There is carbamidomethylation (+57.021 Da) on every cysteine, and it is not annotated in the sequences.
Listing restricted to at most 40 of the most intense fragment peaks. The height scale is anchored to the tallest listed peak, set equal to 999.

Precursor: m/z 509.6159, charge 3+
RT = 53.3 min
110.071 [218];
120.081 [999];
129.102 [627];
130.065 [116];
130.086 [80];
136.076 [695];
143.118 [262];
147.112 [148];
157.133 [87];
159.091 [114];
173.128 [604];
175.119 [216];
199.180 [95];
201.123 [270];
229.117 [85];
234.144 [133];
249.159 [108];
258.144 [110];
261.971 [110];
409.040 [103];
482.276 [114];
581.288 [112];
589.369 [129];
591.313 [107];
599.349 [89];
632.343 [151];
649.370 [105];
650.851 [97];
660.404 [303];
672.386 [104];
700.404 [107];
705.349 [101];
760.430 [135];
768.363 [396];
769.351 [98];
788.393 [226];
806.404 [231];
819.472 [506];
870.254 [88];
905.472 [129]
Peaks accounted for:
175.119: y1+
589.369: y5+
660.404: y6+
482.276: b4+
768.363: b7+
Rank 1: REPVGNDVATILSR
Estimated confidence: 90%
Calculated monoisotopic mass: 1525.8213 Da | Precursor mass error: +3.0 ppm | Intensity explained: 14% | Backbone bonds with an ion: 5 of 13 | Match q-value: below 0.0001 | From protein: Actin-binding protein WASF3 (WASF3, Q9UPY6) | Location: 467-480 | Measured neutral mass: 1525.826 Da | Residues whose order the peaks leave open: R1-V4, G5-D7, T10-S13

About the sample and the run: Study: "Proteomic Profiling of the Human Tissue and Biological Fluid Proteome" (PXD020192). The sample analysed here came from Homo sapiens. Recorded for this sample: material: frontal cortex; clinical group: normal. The proteins had been digested by trypsin. The measurements used Q Exactive HF as the mass spectrometer and HCD for fragmentation.